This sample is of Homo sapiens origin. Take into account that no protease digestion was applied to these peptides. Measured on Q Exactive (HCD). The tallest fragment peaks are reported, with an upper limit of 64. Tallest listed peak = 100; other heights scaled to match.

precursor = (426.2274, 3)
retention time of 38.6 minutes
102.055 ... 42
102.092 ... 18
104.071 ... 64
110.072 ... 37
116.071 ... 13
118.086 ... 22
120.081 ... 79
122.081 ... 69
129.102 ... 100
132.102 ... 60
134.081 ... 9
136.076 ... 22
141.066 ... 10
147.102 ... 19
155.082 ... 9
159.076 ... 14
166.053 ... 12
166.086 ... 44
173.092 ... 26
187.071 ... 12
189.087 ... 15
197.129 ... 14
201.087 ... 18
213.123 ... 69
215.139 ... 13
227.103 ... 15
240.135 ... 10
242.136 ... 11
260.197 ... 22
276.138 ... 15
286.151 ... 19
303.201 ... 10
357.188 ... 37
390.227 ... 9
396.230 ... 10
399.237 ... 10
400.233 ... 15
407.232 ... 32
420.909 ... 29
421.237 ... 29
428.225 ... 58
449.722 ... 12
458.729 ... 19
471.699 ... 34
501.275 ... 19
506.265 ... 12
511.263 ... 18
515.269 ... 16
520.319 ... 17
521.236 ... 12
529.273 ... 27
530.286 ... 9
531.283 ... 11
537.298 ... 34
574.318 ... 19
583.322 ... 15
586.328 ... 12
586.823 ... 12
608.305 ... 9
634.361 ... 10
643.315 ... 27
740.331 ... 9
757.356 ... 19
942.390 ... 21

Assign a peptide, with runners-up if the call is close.
REAATNNLM(ox)KL
Conf.: high

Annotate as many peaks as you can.
102.06 -> imm E | 132.10 -> y1 | 260.20 -> y2 | 286.15 -> b2 | 357.19 -> b3 | 400.23 -> a4 | 407.23 -> y3 | 428.23 -> b4 | 501.28 -> a5 | 511.26 -> b5-H2O | 520.32 -> y4 | 529.27 -> b5 | 634.36 -> y5 | 643.32 -> b6 | 740.33 -> b7-NH3 | 757.36 -> b7

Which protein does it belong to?
Serine/threonine-protein phosphatase 2A 65 kDa regulatory subunit A beta isoform (PPP2R1B, P30154), residues 471 to 481.

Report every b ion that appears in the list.
b2, b3, b4, b5, b6 and b7.

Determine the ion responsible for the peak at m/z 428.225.
The peak at m/z 428.225 is assigned to b4, which represents the first 4 residues (REAA), charge 1+.